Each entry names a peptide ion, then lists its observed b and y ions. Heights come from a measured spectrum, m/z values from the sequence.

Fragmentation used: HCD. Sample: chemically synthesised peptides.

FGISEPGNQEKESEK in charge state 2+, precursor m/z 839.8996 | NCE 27
147.113 4 y1
205.097 5 b2
276.155 1 y2
318.181 7 b3
363.187 5 y3
405.213 5 b4
492.230 3 y4
534.256 12 b5
573.275 29 y10^2+
620.325 5 y5
637.797 4 y11^2+
681.313 20 y12^2+
737.855 8 y13^2+
749.368 3 y6
766.365 8 y14^2+
877.426 1 y7
991.469 3 y8
1048.491 5 y9
1059.474 1 b10
1145.543 100 y10
1274.586 7 y11
1316.612 3 b12
1361.618 14 y12
1532.686 3 b14

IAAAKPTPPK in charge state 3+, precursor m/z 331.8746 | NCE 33
147.113 8 y1
171.113 3 y3^2+
185.128 7 b2
244.166 34 y2
256.166 1 b3
270.163 1 y5^2+
327.203 3 b4
334.211 2 y6^2+
341.218 100 y3
405.248 3 y8^2+
424.255 3 b9^2+
440.766 1 y9^2+
442.266 5 y4
539.319 18 y5
667.414 6 y6
738.451 6 y7
809.488 2 y8

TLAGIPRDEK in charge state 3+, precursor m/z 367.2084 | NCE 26
147.113 8 y1
215.139 17 b2
276.155 22 y2
322.672 19 y5^2+
379.214 3 y6^2+
391.182 1 y3
407.725 13 y7^2+
443.243 56 y8^2+
499.785 6 y9^2+
547.283 2 y4
644.336 100 y5
814.442 14 y7
885.479 3 y8

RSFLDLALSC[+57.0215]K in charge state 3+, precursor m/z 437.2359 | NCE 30
147.113 13 y1
244.140 1 b2
252.650 1 b4^2+
254.133 2 y4^2+
307.143 16 y2
391.209 20 b3
394.175 41 y3
504.293 13 b4
507.260 41 y4
578.297 33 y5
619.320 100 b5
691.381 5 y6
732.404 27 b6
803.441 11 b7
806.408 3 y7

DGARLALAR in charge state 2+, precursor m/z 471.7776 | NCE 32
173.056 3 b2
175.119 12 y1
244.093 1 b3
246.156 2 y2
359.240 2 y3
400.194 2 b4
414.264 100 y8^2+
430.277 7 y4
543.361 7 y5
584.315 2 b6
697.399 3 b7
768.436 3 b8

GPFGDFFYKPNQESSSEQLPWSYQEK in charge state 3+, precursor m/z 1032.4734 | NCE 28
147.113 2 y1
155.081 12 b2
276.155 4 y2
284.142 7 y4^2+
302.150 8 b3
359.171 4 b4
404.214 6 y3
469.224 11 y7^2+
474.198 14 b5
525.766 1 y8^2+
567.277 12 y4
621.267 5 b6
654.309 21 y5
764.349 2 b13^2+
768.335 6 b7
807.865 2 b14^2+
840.389 8 y6
851.381 1 b15^2+
931.398 6 b8
937.441 100 y7
959.418 3 b17^2+
1018.963 2 y17^2+
1023.447 4 b18^2+
1050.526 14 y8
1059.493 6 b9
1079.990 2 b19^2+
1083.011 5 y18^2+
1164.543 2 y19^2+
1178.584 5 y9
1238.077 2 y20^2+
1270.589 2 b11
1307.627 4 y10
1311.611 3 y21^2+
1394.659 4 y11
1397.635 3 y23^2+
1398.648 5 b12
1471.169 2 y24^2+
1481.691 3 y12
1527.690 2 b13
1568.723 4 y13